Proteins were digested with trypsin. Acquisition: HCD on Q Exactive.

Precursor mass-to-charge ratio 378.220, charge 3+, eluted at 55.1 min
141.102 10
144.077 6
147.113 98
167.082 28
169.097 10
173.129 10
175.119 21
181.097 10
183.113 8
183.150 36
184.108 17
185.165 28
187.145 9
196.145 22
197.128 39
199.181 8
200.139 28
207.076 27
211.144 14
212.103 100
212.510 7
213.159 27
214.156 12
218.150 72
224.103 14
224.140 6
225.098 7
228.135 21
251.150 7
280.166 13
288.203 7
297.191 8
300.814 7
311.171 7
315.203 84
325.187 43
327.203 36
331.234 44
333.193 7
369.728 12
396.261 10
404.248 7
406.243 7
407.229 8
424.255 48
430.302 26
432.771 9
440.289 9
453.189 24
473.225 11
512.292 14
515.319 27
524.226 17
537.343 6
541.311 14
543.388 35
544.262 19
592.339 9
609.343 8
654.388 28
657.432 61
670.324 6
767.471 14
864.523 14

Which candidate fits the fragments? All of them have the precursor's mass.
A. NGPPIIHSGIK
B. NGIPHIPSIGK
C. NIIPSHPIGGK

Choice A, NGPPIIHSGIK. Matched ions (b and y): 8 for A, 3 for B and 2 for C.

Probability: 0.99
Peak identities: 147.113 = y_1, 404.248 = y_4, 541.311 = y_5, 654.388 = y_6, 767.471 = y_7, 864.523 = y_8, 432.771 = y_8^2, 592.339 = b_6, 424.255 = y_8-17^2, 144.077 = a_2